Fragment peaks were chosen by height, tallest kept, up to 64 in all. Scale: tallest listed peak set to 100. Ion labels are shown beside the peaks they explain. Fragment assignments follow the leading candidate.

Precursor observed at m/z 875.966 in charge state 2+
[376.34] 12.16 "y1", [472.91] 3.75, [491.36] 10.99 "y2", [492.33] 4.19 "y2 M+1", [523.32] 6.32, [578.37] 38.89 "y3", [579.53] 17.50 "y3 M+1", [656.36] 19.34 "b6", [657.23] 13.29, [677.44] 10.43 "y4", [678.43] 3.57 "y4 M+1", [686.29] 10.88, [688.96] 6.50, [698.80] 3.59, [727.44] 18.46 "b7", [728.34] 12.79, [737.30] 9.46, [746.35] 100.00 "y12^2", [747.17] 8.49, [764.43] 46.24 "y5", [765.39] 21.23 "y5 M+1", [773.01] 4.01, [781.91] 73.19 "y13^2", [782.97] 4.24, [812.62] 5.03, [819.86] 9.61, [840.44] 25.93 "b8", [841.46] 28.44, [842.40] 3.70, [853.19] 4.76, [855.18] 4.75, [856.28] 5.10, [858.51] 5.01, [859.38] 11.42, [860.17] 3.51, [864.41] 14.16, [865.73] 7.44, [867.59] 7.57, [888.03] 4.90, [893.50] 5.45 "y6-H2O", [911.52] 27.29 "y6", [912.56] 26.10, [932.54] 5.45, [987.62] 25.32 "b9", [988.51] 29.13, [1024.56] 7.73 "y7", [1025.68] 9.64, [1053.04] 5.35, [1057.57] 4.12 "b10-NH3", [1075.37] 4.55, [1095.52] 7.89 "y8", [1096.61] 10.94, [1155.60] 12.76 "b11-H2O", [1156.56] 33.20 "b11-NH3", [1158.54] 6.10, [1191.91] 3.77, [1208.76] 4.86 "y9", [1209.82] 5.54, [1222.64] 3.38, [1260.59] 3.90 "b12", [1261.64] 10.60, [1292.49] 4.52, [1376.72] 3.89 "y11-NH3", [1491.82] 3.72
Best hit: [+42.0106]-M[+15.9949]APGQLALFSVSDK[+229.1629]
Confidence: 99%
Elemental formula: C75[13C]4H128N17[15N]O24S | Share of listed intensity explained: 62% | Cleavages seen: 11 of 13 | Protein: Bifunctional purine biosynthesis protein ATIC (ATIC, P31939) | Location: 1-14

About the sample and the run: Origin (species): Homo sapiens. Recorded for this sample: fraction: 5. Protein digestion was performed with trypsin. Spectra from Orbitrap Fusion Lumos, fragmentation method CID. Fragment m/z values are accurate only to about 0.5.